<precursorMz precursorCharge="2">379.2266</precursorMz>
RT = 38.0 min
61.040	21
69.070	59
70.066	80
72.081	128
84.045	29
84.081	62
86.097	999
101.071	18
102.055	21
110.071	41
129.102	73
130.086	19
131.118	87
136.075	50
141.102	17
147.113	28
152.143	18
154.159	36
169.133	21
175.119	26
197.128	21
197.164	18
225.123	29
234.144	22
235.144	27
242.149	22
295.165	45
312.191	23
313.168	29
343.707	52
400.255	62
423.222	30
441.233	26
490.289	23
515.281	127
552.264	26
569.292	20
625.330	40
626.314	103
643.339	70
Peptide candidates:
- APVTIEK - 0.85
Modifications: none; Elemental formula: C34H60N8O11; Calculated monoisotopic mass: 756.4382 Da; Share of listed intensity explained: 59%; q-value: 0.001; From protein: Transaminated amino acid decarboxylase (ARO10, Q06408); Organism: Saccharomyces cerevisiae; Neutral mass: 756.439 Da; Residues the ladder does not order: P2-V3, T4-E6
Ions assigned: 147.113 -> y1+, 490.289 -> y4+, 343.707 -> y6++, 129.102 -> y1-H2O+, 130.086 -> y1-NH3+, 141.102 -> a2+, 169.133 -> int(PV-CO), 197.128 -> int(PV), 70.066 -> imm P, 72.081 -> imm V, 84.045 -> imm E-H2O, 84.081 -> imm K-NH3, 86.097 -> imm L/I, 102.055 -> imm E

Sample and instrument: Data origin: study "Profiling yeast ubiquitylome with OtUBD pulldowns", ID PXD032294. The sample material stems from Saccharomyces cerevisiae. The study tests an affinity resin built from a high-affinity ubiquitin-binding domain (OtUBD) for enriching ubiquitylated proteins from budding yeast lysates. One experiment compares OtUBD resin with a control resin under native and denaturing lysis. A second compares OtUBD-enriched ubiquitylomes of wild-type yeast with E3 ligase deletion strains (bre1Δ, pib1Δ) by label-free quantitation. The sample: material: whole cell lysate, affinity pulldown eluate; medium: YPD; time: mid-exponential phase. The proteins underwent trypsin digestion. Spectra from Q Exactive.